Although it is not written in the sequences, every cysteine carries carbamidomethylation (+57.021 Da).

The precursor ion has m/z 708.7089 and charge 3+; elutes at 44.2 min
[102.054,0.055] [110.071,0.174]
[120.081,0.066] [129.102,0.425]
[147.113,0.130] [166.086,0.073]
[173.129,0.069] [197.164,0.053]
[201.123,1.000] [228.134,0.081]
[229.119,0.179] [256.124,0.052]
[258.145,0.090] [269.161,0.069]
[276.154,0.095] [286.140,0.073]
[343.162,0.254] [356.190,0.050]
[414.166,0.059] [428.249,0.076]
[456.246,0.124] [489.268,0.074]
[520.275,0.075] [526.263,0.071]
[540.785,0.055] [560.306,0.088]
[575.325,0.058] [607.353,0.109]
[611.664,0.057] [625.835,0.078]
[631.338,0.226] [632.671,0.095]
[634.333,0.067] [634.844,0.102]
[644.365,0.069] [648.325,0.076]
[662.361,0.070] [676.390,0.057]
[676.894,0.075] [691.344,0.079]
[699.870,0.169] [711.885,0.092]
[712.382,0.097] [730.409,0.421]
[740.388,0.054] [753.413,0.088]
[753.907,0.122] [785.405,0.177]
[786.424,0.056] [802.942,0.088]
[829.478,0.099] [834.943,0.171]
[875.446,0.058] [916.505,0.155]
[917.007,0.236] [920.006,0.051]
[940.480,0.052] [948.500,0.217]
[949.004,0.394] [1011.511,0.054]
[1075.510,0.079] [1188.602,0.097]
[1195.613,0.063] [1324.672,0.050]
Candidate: DLGGLVM[+15.9949]VKDNHVVAAGGVEK
Confidence in the match: near certain
Alternative assignments: none
Mods: oxidation on M7; Calculated monoisotopic mass: 2123.1045 Da; Matched intensity: 73%; Bonds covered: 17 of 20; Source protein: Nicotinate-nucleotide pyrophosphorylase [carboxylating] (QPRT, Q15274); Protein's organism: Homo sapiens; Order not shown by the fragments: D1-L2, N11-H12
Fragment annotation:
102.054  imm(E)
110.071  imm(H)
129.102  y1-H2O
147.113  y1
201.123  a2
228.134  internal LGG
229.119  b2
258.145  a3
276.154  y2
286.140  b3
343.162  b4
428.249  a5
456.246  b5
489.268  y5
540.785  y11^2+
560.306  y6
631.338  y7
632.671  y19^3+
648.325  b12^2+
662.361  y13^2+
711.885  y14^2+
712.382  y14^2+ isotope
730.409  y8
753.413  y15-CH4SO^2+
785.405  y15^2+
802.942  y16-CH4SO^2+
829.478  y9
834.943  y16^2+
875.446  b18^2+
916.505  y19-CH4SO^2+
917.007  y19-CH4SO^2+ isotope
920.006  y18^2+
948.500  y19^2+
949.004  y19^2+ isotope
1195.613  y12

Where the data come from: Biological source: Homo sapiens. Fragmentation: HCD.